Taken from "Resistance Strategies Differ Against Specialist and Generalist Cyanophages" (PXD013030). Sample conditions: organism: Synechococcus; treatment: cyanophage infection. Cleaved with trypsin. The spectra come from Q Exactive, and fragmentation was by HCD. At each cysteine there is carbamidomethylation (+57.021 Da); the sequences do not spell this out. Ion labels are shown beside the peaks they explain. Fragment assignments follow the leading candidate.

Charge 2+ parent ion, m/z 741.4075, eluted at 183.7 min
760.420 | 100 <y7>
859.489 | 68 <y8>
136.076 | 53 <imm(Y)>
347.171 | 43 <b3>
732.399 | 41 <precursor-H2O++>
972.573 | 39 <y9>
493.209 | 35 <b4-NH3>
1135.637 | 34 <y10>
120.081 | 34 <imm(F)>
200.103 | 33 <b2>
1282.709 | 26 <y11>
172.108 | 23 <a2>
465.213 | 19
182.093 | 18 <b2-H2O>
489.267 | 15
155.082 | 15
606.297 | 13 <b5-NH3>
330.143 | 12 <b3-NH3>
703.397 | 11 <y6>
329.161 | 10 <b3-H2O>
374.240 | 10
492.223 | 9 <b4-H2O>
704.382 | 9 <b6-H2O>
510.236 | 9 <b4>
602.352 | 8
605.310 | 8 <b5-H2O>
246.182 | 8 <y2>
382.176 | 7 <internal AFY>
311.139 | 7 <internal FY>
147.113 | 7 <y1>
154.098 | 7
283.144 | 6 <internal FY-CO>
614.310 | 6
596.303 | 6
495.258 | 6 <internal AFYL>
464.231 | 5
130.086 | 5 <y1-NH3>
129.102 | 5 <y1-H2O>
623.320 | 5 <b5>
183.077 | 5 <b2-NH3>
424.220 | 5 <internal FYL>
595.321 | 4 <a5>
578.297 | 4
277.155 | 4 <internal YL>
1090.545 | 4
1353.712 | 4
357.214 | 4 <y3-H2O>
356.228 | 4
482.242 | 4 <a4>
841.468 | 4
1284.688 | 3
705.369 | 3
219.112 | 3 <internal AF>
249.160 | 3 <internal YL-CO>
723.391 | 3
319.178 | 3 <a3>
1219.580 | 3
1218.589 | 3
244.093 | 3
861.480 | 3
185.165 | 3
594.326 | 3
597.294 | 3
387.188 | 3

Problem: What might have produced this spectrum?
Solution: QAFYLVGNITEVK
Estimated probability: 99%
Lower-ranked matches: -

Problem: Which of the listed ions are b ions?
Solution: b2, b3, b4 and b5.

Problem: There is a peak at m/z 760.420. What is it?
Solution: The signal at m/z 760.420 is annotated y7: the last 7 residues (GNITEVK), charge 1+.

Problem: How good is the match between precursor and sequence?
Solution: Computed m/z 741.4036, giving +5.3 ppm error.

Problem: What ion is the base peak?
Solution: Peak m/z 760.420 -> y7: the last 7 residues (GNITEVK), charge 1+.